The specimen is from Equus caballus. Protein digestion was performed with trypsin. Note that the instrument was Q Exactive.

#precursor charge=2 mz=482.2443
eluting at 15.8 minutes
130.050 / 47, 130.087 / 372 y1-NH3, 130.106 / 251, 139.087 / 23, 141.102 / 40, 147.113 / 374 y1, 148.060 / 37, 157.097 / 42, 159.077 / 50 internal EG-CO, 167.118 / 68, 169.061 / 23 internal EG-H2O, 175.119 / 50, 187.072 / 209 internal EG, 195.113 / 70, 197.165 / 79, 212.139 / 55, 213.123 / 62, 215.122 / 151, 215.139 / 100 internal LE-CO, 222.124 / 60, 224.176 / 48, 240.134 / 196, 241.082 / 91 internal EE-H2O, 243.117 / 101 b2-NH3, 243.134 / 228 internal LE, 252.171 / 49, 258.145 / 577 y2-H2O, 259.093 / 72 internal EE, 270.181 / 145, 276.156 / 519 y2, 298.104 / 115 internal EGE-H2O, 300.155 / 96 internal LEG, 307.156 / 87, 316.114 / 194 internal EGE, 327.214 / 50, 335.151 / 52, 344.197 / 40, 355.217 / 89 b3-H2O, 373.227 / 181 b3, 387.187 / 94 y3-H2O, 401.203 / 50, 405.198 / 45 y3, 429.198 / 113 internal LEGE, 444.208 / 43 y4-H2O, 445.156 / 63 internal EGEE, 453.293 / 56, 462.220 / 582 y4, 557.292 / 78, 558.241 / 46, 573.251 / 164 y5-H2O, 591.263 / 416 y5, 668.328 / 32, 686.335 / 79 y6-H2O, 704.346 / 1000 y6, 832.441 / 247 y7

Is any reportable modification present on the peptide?
No, none to report.

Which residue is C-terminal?
K (lysine).

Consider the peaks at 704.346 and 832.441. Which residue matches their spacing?
Gap of 128.095 observed, consistent with residue mass 128.095 for lysine (K).

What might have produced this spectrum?
1. MKLEGEEK | almost certain, 99%

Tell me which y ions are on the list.
y1, y2, y3, y4, y5, y6 and y7.

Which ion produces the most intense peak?
m/z 704.346 = y6; the last 6 residues (LEGEEK), charge 1+.

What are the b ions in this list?
b3.

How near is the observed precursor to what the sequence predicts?
Referenced to the computed m/z of 482.2444, the error is -0.2 ppm.